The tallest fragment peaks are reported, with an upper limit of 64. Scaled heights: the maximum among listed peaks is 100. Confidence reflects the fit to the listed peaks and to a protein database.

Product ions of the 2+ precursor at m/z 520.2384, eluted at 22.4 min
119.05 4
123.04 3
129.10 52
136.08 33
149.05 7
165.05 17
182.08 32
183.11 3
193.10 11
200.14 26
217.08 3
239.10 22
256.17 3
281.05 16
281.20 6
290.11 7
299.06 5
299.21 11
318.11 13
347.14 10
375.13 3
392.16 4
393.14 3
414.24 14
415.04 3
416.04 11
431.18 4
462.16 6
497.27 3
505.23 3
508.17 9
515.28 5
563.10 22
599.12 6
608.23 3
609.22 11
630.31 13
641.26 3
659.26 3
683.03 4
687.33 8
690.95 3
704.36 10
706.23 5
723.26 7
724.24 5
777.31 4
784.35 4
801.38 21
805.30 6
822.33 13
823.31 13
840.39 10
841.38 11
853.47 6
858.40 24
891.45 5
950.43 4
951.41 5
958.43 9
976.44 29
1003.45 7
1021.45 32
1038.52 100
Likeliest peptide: AKVDTDGNGY (99%)
Mass error: +0.4 ppm; Bond coverage: 8 of 9; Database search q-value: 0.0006; Protein: Plastin-2 (LCP1, P13796); Location: 19-28; Precursor neutral mass: 1038.462 Da
Fragment assignments: {"182.08": "y1", "239.10": "y2", "200.14": "b2", "299.21": "b3", "414.24": "b4", "515.28": "b5", "630.31": "b6", "687.33": "b7", "801.38": "b8", "858.40": "b9", "392.16": "y4-18", "393.14": "y4-17", "508.17": "y5-17", "608.23": "y6-18", "609.22": "y6-17", "723.26": "y7-18", "724.24": "y7-17", "822.33": "y8-18", "823.31": "y8-17", "950.43": "y9-18", "951.41": "y9-17", "183.11": "b2-17", "281.20": "b3-18", "497.27": "b5-18", "784.35": "b8-17", "840.39": "b9-18", "841.38": "b9-17", "217.08": "DT internal", "431.18": "VDTD internal", "136.08": "immonium Y"}

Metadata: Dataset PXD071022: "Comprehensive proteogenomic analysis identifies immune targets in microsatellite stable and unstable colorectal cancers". Species: Homo sapiens. The sample: material: primary tumor tissue (colon); clinical group: colorectal adenocarcinoma; extract: HLA class I peptides (W6/32 immunoprecipitation). The peptides were not produced by a protease digestion step. Spectra were acquired on Orbitrap Ascend.